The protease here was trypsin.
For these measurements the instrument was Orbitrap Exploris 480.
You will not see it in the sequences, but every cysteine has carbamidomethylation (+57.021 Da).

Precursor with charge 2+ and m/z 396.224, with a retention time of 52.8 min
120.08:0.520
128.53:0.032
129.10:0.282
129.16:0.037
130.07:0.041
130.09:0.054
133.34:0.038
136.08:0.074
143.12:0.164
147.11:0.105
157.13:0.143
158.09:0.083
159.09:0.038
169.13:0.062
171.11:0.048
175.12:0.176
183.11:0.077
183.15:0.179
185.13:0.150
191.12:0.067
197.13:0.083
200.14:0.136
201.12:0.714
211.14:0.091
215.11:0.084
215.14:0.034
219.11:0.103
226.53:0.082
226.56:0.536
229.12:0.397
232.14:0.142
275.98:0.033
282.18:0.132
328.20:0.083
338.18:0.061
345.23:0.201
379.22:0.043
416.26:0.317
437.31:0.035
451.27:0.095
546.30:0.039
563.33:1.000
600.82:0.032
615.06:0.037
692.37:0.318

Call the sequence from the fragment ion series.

Precursor m/z 396.224, charge 2+, neutral mass 790.433 Da.

The y ladder begins at 19.018 (water plus a proton) and is read from the C-terminus:
y1 175.12: +156.10 = R
y2 232.14: +57.02 = G
y3 345.23: +113.09 = L/I
y4 416.26: +71.03 = A
y5 563.33: +147.07 = F
y6 692.37: +129.04 = E
Remaining mass between the last y ion and MH+: 99.07 = V

The matched peptide is VEFAIGR, calculated mass 790.434 Da. These steps cannot tell L from I.

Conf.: high, 99%
Ions assigned: 120.08 [imm F]; 143.12 [internal IG-CO]; 157.13 [internal AI-CO]; 158.09 [y1-NH3]; 171.11 [internal IG]; 175.12 [y1]; 185.13 [internal AI]; 191.12 [internal FA-CO]; 201.12 [a2]; 215.11 [y2-NH3]; 219.11 [internal FA]; 229.12 [b2]; 232.14 [y2]; 328.20 [y3-NH3]; 345.23 [y3]; 416.26 [y4]; 546.30 [y5-NH3]; 563.33 [y5]; 692.37 [y6]